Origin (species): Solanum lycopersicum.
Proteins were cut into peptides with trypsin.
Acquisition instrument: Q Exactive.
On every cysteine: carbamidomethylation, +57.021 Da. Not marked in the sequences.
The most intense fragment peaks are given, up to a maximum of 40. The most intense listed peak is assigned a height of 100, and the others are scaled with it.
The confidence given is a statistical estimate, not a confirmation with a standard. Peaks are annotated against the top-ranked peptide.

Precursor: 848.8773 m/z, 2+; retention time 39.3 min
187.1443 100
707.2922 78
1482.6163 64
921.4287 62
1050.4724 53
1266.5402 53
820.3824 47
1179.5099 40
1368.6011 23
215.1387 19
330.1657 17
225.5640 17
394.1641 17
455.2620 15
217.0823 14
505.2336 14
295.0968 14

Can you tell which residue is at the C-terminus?
Arginine [R].

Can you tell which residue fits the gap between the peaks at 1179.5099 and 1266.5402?
For a gap of 87.0303, the match is serine (S), with residue mass 87.0320.

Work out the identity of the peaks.
505.2336: y4+, 707.2922: y6+ +SD, 820.3824: y7+ +I, 921.4287: y8+ +T, 1050.4724: y9+ +E, 1179.5099: y10+ +E, 1266.5402: y11+ +S, 1482.6163: y13+ +DT, 215.1387: b2+ +TL, 330.1657: b3+ +D, 187.1443: a2+, 217.0823: internal-DT

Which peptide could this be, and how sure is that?
TLDTSEETISDESNR
P(correct): 99%
Other contenders: none found

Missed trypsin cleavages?
Zero.

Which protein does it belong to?
1,4-alpha-glucan branching enzyme (A0A3Q7HZ37), residues 148 to 162.

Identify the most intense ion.
m/z 187.1443 is due to a2+, that is, the first 2 residues (TL), charge 1+, minus CO.